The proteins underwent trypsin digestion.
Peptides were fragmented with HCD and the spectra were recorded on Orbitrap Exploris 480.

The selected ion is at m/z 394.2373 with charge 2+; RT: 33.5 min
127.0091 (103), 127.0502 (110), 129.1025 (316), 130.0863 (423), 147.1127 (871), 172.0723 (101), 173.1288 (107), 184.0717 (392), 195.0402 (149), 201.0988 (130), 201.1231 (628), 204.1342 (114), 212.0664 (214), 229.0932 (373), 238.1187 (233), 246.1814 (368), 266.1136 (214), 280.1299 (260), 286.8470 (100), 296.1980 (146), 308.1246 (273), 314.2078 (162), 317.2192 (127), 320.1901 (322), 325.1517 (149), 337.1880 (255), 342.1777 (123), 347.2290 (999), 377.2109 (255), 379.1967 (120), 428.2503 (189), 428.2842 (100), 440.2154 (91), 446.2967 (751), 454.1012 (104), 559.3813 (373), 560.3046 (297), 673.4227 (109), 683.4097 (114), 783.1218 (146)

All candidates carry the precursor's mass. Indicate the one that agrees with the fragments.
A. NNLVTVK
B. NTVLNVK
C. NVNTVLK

NNLVTVK, listed as A. Count of matched b and y ions: 8 for A, 4 for B and 2 for C.

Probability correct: 98%
Fragment assignments: 129.1025 = y(1)-H2O, 130.0863 = y(1)-NH3, 147.1127 = y(1), 173.1288 = int VT-CO, 201.0988 = a(2), 201.1231 = int VT, 212.0664 = b(2)-NH3, 229.0932 = b(2), 246.1814 = y(2), 296.1980 = int LVT-H2O, 314.2078 = int LVT, 325.1517 = b(3)-NH3, 342.1777 = b(3), 347.2290 = y(3), 428.2503 = int NLVT, 428.2842 = y(4)-H2O, 446.2967 = y(4), 559.3813 = y(5), 673.4227 = y(6)